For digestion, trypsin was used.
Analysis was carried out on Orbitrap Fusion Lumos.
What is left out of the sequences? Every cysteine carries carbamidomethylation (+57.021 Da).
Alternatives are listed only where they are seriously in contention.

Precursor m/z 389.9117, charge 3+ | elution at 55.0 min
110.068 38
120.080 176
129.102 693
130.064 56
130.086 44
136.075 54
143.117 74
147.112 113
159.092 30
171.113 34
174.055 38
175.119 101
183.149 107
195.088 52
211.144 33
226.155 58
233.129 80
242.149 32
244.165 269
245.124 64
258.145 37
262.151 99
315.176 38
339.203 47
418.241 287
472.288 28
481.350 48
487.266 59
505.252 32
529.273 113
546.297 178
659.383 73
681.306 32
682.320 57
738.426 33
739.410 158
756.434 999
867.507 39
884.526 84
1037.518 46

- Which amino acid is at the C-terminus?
  Arginine, written R.

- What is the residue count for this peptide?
  11 amino acid residues.

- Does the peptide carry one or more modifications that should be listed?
  No modification to report.

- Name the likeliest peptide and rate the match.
  1. LGLKPIQGVSR: 0.99

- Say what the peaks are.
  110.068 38 ?
120.080 176 ?
129.102 693 ?
130.064 56 ?
130.086 44 ?
136.075 54 ?
143.117 74 a2
147.112 113 ?
159.092 30 ?
171.113 34 b2
174.055 38 ?
175.119 101 y1
183.149 107 int(PI-CO)
195.088 52 ?
211.144 33 int(PI)
226.155 58 int(KP)
233.129 80 ?
242.149 32 int(IQ)
244.165 269 ?
245.124 64 y2-NH3
258.145 37 ?
262.151 99 y2
315.176 38 ?
339.203 47 int(PIQ)
418.241 287 y4
472.288 28 ?
481.350 48 ?
487.266 59 ?
505.252 32 ?
529.273 113 y5-NH3
546.297 178 y5
659.383 73 y6
681.306 32 ?
682.320 57 ?
738.426 33 y7-H2O
739.410 158 y7-NH3
756.434 999 y7
867.507 39 y8-NH3
884.526 84 y8
1037.518 46 ?

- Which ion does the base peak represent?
  The ion y7 accounts for m/z 756.434: the last 7 residues (PIQGVSR), charge 1+.

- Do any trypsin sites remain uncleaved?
  Missed sites: 0.

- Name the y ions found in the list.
  y1, y2, y4, y5, y6, y7 and y8.